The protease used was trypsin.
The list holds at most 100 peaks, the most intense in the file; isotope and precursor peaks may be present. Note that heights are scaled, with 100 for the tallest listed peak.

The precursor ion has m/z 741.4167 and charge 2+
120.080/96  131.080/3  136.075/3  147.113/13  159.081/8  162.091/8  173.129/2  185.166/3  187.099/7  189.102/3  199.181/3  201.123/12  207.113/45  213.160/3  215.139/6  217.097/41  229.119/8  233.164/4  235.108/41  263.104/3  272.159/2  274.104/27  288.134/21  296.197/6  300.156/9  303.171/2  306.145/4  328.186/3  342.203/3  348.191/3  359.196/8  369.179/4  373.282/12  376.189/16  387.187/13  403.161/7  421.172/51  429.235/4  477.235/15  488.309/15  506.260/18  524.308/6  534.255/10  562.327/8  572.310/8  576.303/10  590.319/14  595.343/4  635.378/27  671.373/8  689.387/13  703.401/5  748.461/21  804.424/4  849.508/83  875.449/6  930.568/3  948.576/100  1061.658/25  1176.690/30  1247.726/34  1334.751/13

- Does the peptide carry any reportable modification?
  No, none.

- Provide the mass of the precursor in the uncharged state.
  The calculation (m/z − 1.00728) × 2 returns 1480.819 Da.

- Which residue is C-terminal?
  K = lysine.

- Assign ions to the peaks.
  948.576 -> y8 | 120.080 -> imm F | 849.508 -> y7 | 421.172 -> b4 | 207.113 -> a2 | 235.108 -> b2 | 217.097 -> b2-H2O | 1247.726 -> y11 | 1176.690 -> y10 | 635.378 -> y5 | 274.104 -> int(SAD) | 1061.658 -> y9 | 748.461 -> y6 | 288.134 -> b3-H2O | 506.260 -> a5 | 376.189 -> int(LFD) | 477.235 -> int(TLFD) | 488.309 -> y4 | 1334.751 -> y12 | 147.113 -> y1 | 387.187 -> int(SADI) | 373.282 -> y3 | 201.123 -> int(VT) | 534.255 -> b5 | 300.156 -> int(ADI) | 229.119 -> int(DI) | 403.161 -> b4-H2O | 215.139 -> int(TL) | 306.145 -> b3 | 429.235 -> int(DIVT) | 213.160 -> int(IV) | 930.568 -> y8-H2O | 185.166 -> int(IV-CO) | 328.186 -> int(DIV) | 342.203 -> int(DLI) | 263.104 -> int(FD) | 173.129 -> int(VT-CO)

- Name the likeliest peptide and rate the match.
  1. FSADIVTLFDLIK	99%

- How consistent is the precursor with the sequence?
  With a calculated m/z of 741.4161, the error comes to +0.8 ppm.

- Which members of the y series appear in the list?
  y1, y3, y4, y5, y6, y7, y8, y9, y10, y11 and y12.

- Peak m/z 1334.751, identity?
  The signal at m/z 1334.751 is annotated y12: the last 12 residues (SADIVTLFDLIK), charge 1+.